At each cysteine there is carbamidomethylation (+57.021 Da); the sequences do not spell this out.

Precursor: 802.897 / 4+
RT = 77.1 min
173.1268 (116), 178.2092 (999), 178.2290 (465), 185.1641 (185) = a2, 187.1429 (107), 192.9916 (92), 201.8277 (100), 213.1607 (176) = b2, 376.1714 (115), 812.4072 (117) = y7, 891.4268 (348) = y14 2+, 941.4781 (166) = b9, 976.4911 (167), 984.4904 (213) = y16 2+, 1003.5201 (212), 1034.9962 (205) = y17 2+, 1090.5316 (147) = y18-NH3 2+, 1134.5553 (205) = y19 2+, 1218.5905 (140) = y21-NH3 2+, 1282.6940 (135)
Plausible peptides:
#1 VLTAEELNAAQTSVAYGCIK(+114.04)YADLSHNR (60%)
Neutral mass: 3207.559 Da

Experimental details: The sample was prepared from Homo sapiens. Experimental condition: strain: HEK293T; material: cells; extract: K-ε-GG ubiquitin remnant peptide enrichment. Proteolysis was carried out with trypsin. Spectra were acquired by HCD fragmentation; the instrument was Orbitrap Fusion Lumos.